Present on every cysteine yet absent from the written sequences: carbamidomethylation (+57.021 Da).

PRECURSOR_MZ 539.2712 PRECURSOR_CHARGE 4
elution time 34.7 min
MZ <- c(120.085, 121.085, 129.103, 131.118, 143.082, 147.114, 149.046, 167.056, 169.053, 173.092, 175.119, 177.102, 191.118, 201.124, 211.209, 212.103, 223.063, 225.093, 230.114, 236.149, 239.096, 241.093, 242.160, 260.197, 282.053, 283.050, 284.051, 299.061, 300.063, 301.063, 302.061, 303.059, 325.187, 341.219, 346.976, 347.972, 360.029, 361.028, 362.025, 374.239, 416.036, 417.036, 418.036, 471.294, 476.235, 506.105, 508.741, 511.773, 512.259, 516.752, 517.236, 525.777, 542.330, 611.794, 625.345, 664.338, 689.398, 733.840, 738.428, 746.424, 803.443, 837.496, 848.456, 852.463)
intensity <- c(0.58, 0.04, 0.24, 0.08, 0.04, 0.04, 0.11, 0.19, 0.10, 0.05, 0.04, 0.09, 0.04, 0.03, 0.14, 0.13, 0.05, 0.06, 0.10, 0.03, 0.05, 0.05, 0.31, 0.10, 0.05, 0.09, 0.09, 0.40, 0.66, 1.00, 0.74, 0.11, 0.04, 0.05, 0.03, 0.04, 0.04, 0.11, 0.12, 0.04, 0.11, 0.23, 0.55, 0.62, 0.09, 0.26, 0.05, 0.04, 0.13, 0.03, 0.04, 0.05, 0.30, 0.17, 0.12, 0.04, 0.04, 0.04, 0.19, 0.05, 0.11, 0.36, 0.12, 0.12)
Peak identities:
y1: 147.114
y2: 260.197
y3: 374.239
y4: 471.294
y4^2: 236.149
y5: 542.330
y6: 689.398
y7: 746.424
y8: 803.443
b9^2: 476.235
b10^2: 525.777
b12^2: 611.794
y1-H2O: 129.103
Rank 1: LKDAGHNTNVGDEGGFAPNLK (confidence 99%)
Modifications: none
Calculated mass: 2153.0501 Da
Cleavages seen: 11 of 20
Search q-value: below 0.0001
Protein match: Enolase (eno, Q57D07)
Neutral mass: 2153.056 Da
Stretches of unproven order: L1-N9, G11-D12
Likely also present: LQVLLAHER, charge 2, m/z 539.82; its peaks: y1 175.119, b3 341.219, y4 512.259, y5 625.345, y6 738.428, y7 837.496

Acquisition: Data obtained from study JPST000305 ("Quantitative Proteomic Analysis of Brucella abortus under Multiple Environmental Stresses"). Taxonomy: Brucella abortus. Experimental condition: strain: 104-M; material: cells. Peptides were generated by digestion with trypsin. The mass spectrometer was Q Exactive.